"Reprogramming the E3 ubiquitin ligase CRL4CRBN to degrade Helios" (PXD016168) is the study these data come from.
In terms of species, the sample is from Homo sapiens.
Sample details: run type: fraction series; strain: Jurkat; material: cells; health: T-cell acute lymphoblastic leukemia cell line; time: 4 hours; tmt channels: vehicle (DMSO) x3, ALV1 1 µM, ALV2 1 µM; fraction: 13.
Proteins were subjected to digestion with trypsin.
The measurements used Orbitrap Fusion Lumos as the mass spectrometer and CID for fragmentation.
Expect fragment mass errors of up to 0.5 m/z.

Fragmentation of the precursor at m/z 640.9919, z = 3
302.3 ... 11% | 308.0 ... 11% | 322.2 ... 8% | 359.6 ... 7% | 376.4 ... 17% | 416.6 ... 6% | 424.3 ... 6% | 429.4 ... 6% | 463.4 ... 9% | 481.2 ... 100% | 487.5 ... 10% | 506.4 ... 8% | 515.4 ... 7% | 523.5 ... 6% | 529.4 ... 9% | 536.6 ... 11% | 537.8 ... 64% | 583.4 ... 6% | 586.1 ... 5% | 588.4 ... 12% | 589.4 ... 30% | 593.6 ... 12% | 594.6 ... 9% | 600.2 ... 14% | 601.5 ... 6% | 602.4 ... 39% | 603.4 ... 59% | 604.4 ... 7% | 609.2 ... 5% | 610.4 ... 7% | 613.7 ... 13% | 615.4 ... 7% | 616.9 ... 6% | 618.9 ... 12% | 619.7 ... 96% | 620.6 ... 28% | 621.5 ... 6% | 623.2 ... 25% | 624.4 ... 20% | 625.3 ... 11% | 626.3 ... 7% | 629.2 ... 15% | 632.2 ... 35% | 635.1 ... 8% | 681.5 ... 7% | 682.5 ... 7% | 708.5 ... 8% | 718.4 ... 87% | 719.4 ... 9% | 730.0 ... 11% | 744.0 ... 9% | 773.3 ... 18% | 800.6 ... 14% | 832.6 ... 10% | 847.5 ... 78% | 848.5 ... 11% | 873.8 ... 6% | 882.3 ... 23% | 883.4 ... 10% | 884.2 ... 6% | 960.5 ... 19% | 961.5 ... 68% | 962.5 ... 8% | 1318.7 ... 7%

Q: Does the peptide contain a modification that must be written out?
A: Yes. Modification entry: a TMT 6/10/11-plex tag on the N-terminus, oxidation on M1 and oxidation on M13.

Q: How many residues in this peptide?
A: 14 residues long.

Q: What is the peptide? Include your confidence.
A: (+229.16)-M(+15.99)VIENELEDPAIM(+15.99)R (99%)

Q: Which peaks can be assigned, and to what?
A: y5(2+) 302.3, y2 322.2, y7(2+) 424.3, y8(2+) 481.2, y4 506.4, b7(2+) 537.8, b3 589.4, y10(2+) or b8(2+) 602.4, y5 603.4, y5+i 604.4, precursor-18(3+) 635.1, b10(2+) 708.5, y6 or b4 718.4, b11(2+) 744.0, y13(2+) 773.3, b12(2+) 800.6, b5 832.6, y7 847.5, y7+i 848.5, y8 960.5, b6 961.5, b6+i 962.5, b9 1318.7

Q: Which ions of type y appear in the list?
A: y2, y4, y5, y7, y8 and y13.

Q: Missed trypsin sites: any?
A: None.

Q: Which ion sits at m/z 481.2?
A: m/z 481.2: y8(2+), the last 8 residues (LEDPAIMR), charge 2+.